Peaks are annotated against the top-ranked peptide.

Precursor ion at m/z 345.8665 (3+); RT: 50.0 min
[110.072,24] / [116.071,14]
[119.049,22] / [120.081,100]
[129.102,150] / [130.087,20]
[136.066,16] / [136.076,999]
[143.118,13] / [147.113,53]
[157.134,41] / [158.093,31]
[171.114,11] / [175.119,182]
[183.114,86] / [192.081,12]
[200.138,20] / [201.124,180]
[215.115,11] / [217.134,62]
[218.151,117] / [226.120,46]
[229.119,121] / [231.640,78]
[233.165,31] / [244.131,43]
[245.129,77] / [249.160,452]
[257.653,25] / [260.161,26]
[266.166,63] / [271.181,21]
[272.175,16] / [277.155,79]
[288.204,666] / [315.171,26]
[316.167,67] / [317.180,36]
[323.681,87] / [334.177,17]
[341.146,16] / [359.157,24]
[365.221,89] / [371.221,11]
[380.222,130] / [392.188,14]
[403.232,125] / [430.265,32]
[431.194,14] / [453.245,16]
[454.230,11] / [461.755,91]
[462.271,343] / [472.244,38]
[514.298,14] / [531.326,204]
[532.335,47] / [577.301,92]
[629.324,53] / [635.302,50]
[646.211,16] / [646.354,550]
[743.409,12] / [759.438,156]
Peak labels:
175.119  y1
288.204  y2
403.232  y3
531.326  y4
266.166  y4++
646.354  y5
323.681  y5++
759.438  y6
380.222  y6++
461.755  y7++
277.155  b2
158.093  y1-NH3
514.298  y4-NH3
257.653  y4-NH3++
629.324  y5-NH3
453.245  y7-NH3++
249.160  a2
201.124  internal-LD-CO
229.119  internal-LD
244.131  internal-DK
359.157  internal-DKD
472.244  internal-LDKD
136.076  Imm-Y
Candidate sequences: {"IYLDKDLR": "99%"}
Modifications: none
Calculated mass: 1034.5760 Da
Stretches of unproven order: none

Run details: The sample was prepared from Bombyx mori. Proteins were cut into peptides with trypsin. Run on Orbitrap Exploris 480, fragmented with HCD.